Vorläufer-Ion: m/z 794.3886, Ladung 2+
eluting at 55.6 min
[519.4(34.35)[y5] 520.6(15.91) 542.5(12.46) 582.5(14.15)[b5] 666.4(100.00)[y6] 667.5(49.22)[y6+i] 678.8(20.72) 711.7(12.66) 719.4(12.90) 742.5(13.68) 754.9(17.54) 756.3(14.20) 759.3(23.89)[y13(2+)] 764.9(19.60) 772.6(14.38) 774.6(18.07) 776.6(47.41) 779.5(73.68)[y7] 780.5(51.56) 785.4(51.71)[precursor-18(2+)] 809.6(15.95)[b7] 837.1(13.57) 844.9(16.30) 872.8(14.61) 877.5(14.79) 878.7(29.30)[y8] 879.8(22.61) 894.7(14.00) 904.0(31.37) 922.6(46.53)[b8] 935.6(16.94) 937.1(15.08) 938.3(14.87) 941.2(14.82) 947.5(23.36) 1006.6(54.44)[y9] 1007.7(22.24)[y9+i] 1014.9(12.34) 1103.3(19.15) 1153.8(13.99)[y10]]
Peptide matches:
1. ASEFM[Oxidation]QVIFGTDVK, 0.99
Theoretical neutral mass: 1586.7650 Da | Precursor error: -1.5 ppm | Explained intensity: 51% | Bond coverage: 7 of 13 | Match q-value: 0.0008 | Protein's organism: Homo sapiens | Measured neutral mass: 1586.763 Da

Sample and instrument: The sample analysed here came from Homo sapiens. Proteins were subjected to digestion with trypsin. Instrument: LTQ Orbitrap Velos; fragmentation: CID. Fragment masses are of low resolution, good to about 0.5 m/z.